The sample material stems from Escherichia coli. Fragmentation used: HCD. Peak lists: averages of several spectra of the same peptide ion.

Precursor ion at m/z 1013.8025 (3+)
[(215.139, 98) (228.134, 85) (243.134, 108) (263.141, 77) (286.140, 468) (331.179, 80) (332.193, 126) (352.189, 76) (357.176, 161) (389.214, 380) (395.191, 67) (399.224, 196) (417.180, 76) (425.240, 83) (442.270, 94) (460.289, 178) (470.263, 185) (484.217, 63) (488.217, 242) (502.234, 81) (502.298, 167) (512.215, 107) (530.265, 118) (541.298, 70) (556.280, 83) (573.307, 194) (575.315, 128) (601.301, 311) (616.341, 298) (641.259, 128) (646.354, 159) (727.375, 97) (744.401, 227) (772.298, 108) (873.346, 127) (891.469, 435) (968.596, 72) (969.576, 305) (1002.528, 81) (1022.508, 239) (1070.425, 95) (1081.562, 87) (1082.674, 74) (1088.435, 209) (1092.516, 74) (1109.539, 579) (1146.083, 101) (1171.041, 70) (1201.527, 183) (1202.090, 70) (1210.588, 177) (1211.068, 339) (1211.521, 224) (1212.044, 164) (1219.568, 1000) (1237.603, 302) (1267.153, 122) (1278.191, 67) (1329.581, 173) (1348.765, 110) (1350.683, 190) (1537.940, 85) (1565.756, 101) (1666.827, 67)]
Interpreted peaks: 332.193 is y3 +GQK, 389.214 is y4 +G, 502.298 is y5 +L, 616.341 is y6 +N, 744.401 is y7 +Q, 891.469 is y8 +F, 1022.508 is y9 +M, 1109.539 is y10 +S, 1237.603 is y11 +Q, 1350.683 is y12 +L, 286.140 is b3 +GVE, 399.224 is b4 +I, 530.265 is b5 +M, 601.301 is b6 +A, 727.375 is y7-NH3, 1092.516 is y10-NH3, 573.307 is a6, 215.139 is int(EI-CO), 228.134 is int(NL), 243.134 is int(EI), 512.215 is int(PPGME), 641.259 is int(PPGMEE)
Top candidate: GVEIMAPPGMEEMTSQ[Deamidated]LQSMFQNLGGQK [99%]
Formula: C128H207N33O44S4 | Calculated mass: 3038.3858 Da | From protein: ATP-dependent protease ATPase subunit HslU (hslU, P0A6H5) | Protein positions: 183-210 | Species: Escherichia coli | Stretches of unproven order: G1-E3, P7-Q16, G26-K28